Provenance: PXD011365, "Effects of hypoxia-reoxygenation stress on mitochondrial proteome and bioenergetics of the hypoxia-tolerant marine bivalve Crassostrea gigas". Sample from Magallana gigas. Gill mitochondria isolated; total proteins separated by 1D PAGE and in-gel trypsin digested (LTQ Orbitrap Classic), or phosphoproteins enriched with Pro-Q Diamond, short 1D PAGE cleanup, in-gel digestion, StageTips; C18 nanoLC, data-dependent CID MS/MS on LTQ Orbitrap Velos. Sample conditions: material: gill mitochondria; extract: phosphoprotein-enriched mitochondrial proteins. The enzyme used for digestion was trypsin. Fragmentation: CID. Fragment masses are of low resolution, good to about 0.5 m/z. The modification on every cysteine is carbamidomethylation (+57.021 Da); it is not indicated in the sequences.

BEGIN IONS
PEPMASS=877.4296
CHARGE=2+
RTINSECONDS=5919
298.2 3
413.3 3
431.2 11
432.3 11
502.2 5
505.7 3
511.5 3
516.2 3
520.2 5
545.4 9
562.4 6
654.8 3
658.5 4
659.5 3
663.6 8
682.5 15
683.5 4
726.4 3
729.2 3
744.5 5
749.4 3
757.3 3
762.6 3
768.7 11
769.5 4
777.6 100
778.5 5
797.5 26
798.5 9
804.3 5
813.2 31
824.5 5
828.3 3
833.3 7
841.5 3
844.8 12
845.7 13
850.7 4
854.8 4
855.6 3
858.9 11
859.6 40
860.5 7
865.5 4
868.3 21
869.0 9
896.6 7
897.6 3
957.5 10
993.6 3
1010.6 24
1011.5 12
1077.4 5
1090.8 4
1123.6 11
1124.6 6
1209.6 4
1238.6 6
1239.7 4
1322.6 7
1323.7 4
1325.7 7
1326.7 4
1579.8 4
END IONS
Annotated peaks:
  298.2 b3
  432.3 y4
  516.2 b5
  545.4 y5
  562.4 y10 2+
  663.6 y12 2+
  682.5 y6
  683.5 y6 isotope
  726.4 b7-H2O
  744.5 b7
  768.7 y14-H2O 2+
  777.6 y14 2+
  797.5 y7
  798.5 y7 isotope
  813.2 y15 2+
  841.5 b8-NH3
  868.3 precursor-H2O 2+
  896.6 y8
  897.6 y8 isotope
  957.5 b9
  993.6 y9-NH3
  1010.6 y9
  1011.5 y9 isotope
  1123.6 y10
  1124.6 y10 isotope
  1209.6 b11
  1238.6 y11
  1239.7 y11 isotope
  1322.6 b12
  1323.7 b12 isotope
  1325.7 y12
  1326.7 y12 isotope
  1579.8 b15
Best hit: (+42.01)-SAPMSDINVDHLSAVR [99%]
Modified residues: acetylation on the N-terminus
Monoisotopic mass: 1752.8465 Da
Precursor mass error: -1.0 ppm
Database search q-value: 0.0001
Observed mass: 1752.845 Da
Order not shown by the fragments: S13-V15